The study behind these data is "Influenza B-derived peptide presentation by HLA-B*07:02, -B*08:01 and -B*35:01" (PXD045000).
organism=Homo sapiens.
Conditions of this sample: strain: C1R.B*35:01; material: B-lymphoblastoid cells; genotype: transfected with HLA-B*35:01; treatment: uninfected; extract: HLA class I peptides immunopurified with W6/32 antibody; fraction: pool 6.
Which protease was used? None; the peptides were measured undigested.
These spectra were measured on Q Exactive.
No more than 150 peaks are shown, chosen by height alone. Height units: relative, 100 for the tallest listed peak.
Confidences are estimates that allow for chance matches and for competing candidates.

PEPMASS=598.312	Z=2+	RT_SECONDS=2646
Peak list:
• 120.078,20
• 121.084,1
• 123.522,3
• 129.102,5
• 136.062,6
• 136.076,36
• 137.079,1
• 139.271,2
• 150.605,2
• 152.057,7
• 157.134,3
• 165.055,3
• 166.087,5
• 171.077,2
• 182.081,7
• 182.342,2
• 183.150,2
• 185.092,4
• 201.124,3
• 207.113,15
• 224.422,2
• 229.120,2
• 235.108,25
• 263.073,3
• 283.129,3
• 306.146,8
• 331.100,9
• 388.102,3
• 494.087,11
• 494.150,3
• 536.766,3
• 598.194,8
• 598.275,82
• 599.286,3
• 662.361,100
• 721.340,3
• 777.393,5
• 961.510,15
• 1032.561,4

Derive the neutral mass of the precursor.
Taking the proton mass 1.00728 off the m/z and then multiplying by 2 gives 1194.609 Da.

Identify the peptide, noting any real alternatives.
YAAIDPRVQY
Assignment confidence: high, 99%

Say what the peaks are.
136.08	imm Y
137.08	imm Y 13C
182.08	y1
201.12	int(ID-CO)
207.11	a2
229.12	int(ID)
235.11	b2
306.15	b3
662.36	y5
777.39	y6
961.51	y8
1032.56	y9

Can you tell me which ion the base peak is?
m/z 662.361 is due to y5, that is, the last 5 residues (PRVQY), charge 1+.

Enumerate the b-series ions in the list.
b2 and b3.